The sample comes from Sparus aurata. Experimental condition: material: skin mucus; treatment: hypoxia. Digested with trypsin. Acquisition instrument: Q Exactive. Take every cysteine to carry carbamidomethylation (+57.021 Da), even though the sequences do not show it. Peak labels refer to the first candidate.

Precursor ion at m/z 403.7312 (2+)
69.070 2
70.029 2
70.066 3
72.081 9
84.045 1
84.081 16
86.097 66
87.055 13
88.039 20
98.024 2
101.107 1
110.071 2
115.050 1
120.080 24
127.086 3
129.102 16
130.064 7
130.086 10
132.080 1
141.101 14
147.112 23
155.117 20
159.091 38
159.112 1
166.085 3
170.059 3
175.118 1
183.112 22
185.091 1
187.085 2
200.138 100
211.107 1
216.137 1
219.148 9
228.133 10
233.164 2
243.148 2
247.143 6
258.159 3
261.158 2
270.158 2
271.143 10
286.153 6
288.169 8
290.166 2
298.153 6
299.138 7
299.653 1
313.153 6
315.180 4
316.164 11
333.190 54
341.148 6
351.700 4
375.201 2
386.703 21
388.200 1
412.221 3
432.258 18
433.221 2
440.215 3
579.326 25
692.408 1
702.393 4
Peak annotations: y(1) +R at 175.118, y(5) at 579.326, y(5)++ at 290.166, y(6) +L at 692.408, b(2) +NL at 228.133, b(2)-NH3 at 211.107, a(1) at 87.055, a(2) at 200.138, immonium L/I at 86.097
Hits:
  NLGALYR (confidence 0.35)
Precursor neutral mass: 805.448 Da